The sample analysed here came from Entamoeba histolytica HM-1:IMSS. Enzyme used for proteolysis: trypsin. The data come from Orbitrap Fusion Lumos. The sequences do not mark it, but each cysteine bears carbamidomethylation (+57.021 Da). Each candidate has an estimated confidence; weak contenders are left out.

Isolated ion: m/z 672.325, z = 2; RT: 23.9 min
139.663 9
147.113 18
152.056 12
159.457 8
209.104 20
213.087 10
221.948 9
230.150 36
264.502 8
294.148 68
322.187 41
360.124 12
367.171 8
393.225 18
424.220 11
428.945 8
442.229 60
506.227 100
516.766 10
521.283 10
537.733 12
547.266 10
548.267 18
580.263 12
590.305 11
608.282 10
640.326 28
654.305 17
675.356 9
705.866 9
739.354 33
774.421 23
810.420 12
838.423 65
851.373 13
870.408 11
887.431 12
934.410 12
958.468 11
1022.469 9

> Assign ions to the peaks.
{"147.113": "y1", "209.104": "int(AH)", "213.087": "int(PD)", "230.150": "y2-CH4SO", "294.148": "y2", "322.187": "b3", "360.124": "int(PDM(+15.99))", "393.225": "b4", "442.229": "y4-CH4SO", "506.227": "y4", "521.283": "b5", "548.267": "y10-CH4SO²⁺", "580.263": "y10²⁺", "640.326": "prec-CH4SO²⁺", "675.356": "b7-CH4SO", "739.354": "b7", "774.421": "b8-CH4SO", "838.423": "b8", "887.431": "y8-CH4SO", "958.468": "y9-CH4SO", "1022.469": "y9"}

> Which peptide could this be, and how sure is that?
IAHAQM(+15.99)AVPDM(+15.99)K
Conf.: near certain

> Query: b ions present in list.
b3, b4, b5, b7 and b8.

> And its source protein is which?
Large ribosomal subunit protein uL4 (EHI_064710, B1N384), residues 281 to 292 (shared; other genes: 2).

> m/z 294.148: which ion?
Peak m/z 294.148 -> y2: the last 2 residues (MK), charge 1+.